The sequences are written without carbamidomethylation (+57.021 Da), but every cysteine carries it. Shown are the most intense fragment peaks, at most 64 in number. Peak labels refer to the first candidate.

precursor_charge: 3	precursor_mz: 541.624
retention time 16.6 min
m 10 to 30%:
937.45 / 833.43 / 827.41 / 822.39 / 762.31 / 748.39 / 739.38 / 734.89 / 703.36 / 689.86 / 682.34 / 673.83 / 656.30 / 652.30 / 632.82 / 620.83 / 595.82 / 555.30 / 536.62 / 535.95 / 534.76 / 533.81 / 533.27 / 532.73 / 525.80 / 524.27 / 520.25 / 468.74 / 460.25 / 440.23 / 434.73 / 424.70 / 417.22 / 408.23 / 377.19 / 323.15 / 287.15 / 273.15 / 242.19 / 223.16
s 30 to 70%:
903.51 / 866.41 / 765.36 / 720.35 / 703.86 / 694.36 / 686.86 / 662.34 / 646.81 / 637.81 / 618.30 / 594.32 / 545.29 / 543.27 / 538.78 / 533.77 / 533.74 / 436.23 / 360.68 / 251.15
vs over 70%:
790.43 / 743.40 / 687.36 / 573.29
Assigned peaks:
| m/z | ion |
|---|---|
| 662.34 | y6 |
| 790.43 | y7 +K |
| 903.51 | y8 +L |
| 525.80 | y9(2+) +F |
| 594.32 | y10(2+) +H |
| 686.86 | y12(2+) +GQ |
| 743.40 | y13(2+) +L |
| 251.15 | b2 +HL |
| 436.23 | b4 +GQ |
| 573.29 | b5 +H |
| 287.15 | b5(2+) |
| 720.35 | b6 +F |
| 360.68 | b6(2+) |
| 833.43 | b7 +L |
| 417.22 | b7(2+) |
| 538.78 | b9(2+) +KD |
| 646.81 | b11(2+) +ES |
| 703.36 | b12(2+) +I |
| 734.89 | y13-17(2+) |
| 637.81 | b11-18(2+) |
| 694.36 | b12-18(2+) |
| 408.23 | a4 |
| 545.29 | a5 |
| 535.95 | prec-17(3+) |
| 323.15 | int. GQH |
| 687.36 | y12(2+)+i |
Sequence: HLGQHFLKDESIAK - 99%
PTMs: none | Theoretical neutral mass: 1621.8576 Da | Matched intensity: 56% | Source protein: Ribosomal RNA small subunit methyltransferase A (rsmA, A0AAC9D3F2) | Precursor neutral mass: 1621.850 Da | Order taken from the database: G3-Q4, E10-S11, A13-K14
Probable co-eluting peptide: RAFENFTAK (2+, m/z 542.28): b5 618.30, b6 765.36, b7 866.41, b8 937.45

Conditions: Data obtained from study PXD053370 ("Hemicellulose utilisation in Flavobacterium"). Species sampled: Flavobacterium sp. F52. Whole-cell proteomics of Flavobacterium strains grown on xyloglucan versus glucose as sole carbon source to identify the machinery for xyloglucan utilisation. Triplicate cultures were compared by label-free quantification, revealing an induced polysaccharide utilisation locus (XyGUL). Sample conditions: strain: DSM2064 (UW101); material: whole cells; medium: minimal A medium with xyloglucan. Proteins were cut into peptides with trypsin. Mass spectrometer used: Orbitrap Fusion.